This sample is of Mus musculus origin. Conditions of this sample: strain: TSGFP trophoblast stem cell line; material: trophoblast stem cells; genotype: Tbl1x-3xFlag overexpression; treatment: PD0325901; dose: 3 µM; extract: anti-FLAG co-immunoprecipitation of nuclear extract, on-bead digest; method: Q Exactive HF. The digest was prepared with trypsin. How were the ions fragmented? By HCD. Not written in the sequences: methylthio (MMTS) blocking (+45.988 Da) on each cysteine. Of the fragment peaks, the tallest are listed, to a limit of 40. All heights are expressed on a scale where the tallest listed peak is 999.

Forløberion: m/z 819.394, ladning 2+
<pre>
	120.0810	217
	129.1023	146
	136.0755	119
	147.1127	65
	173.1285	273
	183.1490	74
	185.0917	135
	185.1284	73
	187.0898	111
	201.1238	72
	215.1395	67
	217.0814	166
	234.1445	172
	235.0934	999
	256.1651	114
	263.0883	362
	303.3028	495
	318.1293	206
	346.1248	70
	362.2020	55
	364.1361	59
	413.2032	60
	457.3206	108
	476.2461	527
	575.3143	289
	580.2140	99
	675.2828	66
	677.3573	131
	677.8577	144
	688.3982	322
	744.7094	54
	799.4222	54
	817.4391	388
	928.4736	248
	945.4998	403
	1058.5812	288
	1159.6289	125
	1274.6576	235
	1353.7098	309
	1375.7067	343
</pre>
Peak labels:
129.1023	y1-H2O+
147.1127	y1+
215.1395	internal-IT
217.0814	internal-TD
234.1445	y2+
235.0934	a2+
263.0883	b2+
318.1293	internal-TDT
346.1248	b3-H2O+
362.2020	y3+
364.1361	b3+
476.2461	y4+
575.3143	y5+
580.2140	b5+
675.2828	b6-H2O+
688.3982	y6+
817.4391	y7+
928.4736	y8-NH3+
945.4998	y8+
1058.5812	y9+
1159.6289	y10+
1274.6576	y11+
1375.7067	y12+
ID: CITDTLQELVNQSK [99%]
Mods: only the fixed ones | Formula: C67H116N18O25S2 | Cleavages seen: 12 of 13 | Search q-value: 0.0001 | Source protein: Nuclear pore complex protein Nup155 (Nup155, Q99P88) | Organism: Mus musculus | Precursor neutral mass: 1636.773 Da | Residues the ladder does not order: C1-I2